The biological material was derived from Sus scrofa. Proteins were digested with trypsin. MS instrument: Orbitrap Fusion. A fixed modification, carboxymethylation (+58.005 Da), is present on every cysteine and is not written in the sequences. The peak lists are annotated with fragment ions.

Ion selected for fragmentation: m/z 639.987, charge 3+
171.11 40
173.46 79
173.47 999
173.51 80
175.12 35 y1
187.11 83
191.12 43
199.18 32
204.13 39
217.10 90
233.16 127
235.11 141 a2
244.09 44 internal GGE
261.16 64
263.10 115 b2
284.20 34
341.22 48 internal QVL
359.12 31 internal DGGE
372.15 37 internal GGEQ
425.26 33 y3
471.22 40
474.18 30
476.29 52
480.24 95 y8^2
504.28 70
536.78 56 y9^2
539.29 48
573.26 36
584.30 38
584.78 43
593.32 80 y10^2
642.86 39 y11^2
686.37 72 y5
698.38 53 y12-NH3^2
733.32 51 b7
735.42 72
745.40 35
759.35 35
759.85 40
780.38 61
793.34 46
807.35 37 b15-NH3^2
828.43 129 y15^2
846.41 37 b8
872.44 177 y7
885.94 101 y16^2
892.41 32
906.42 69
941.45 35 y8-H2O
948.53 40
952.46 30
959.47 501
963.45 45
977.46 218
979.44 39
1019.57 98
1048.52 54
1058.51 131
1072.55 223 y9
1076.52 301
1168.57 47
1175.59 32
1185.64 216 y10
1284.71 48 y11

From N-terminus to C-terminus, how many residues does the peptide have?
17 amino acid residues.

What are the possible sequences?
{"FDGGEQVLLSGEFNHLR": "99%"}